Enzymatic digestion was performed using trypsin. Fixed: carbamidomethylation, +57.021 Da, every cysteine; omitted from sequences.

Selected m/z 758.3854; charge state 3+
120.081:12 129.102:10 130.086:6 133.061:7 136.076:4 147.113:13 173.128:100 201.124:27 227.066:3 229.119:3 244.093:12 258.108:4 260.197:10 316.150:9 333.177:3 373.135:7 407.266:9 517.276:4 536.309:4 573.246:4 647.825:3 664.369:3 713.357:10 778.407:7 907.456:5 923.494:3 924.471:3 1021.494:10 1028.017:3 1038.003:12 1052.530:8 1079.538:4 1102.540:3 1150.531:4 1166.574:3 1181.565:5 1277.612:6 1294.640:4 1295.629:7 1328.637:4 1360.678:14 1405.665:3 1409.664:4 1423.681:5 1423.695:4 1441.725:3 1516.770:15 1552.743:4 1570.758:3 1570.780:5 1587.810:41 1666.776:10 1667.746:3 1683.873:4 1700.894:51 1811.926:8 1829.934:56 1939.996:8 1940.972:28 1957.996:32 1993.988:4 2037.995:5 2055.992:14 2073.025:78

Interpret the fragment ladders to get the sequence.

In neutral form, the 3+ precursor at m/z 758.3854 has a mass of 2272.134 Da.

From a start of water plus a proton (19.018), the y ions read from the C-terminal end:
y1 147.113: +128.095 = K
y2 260.197: +113.084 = L/I
y3 407.266: +147.069 = F
y4 536.309: +129.043 = E
y5 664.369: +128.060 = Q
y6 778.407: +114.038 = N
y7 907.456: +129.049 = E
y8 1021.494: +114.038 = N
y9 1150.531: +129.037 = E
y11 1360.678: +210.147 = maybe L/I + P; order not shown
y12 1516.770: +156.092 = R
y13 1587.810: +71.040 = A
y14 1700.894: +113.084 = L/I
y15 1829.934: +129.040 = E
y16 1957.996: +128.062 = Q
y17 2073.025: +115.029 = D
Subtracting the last y ion from MH+: 200.12 = maybe L/I + S, or T + V; order not shown

b fragments, read from the N-terminus, starting with one proton (1.007):
b2 201.124: +200.117 = maybe L/I + S, or T + V; order not shown
b3 316.150: +115.026 = D
b5 573.246: +257.096 = maybe C(+57.02) + P, or E + Q; order not shown

Putting the steps together: [gap 200.117]DQELAR[gap 210.147]ENENQEFLK. This is not a full sequence. I and L are not distinguished.

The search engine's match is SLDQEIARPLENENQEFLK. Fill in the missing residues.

200.117 Da is SL, whose residues add up to 200.116.
210.147 Da is PL, whose residues add up to 210.137.
The peptide's calculated mass is 2272.134 Da.

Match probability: 99%
Matched peaks: 120.081 imm F; 129.102 y1-H2O; 130.086 y1-NH3; 147.113 y1; 173.128 a2; 201.124 b2; 229.119 LD internal; 244.093 DQ internal; 258.108 QE internal; 260.197 y2; 316.150 b3; 373.135 DQE internal; 407.266 y3; 536.309 y4; 573.246 b5; 664.369 y5; 778.407 y6; 907.456 y7; 1021.494 y8; 1028.017 y17-H2O(2+); 1150.531 y9; 1360.678 y11; 1516.770 y12; 1570.780 y13-NH3; 1587.810 y13; 1683.873 y14-NH3; 1700.894 y14; 1811.926 y15-H2O; 1829.934 y15; 1939.996 y16-H2O; 1940.972 y16-NH3; 1957.996 y16; 2055.992 y17-NH3; 2073.025 y17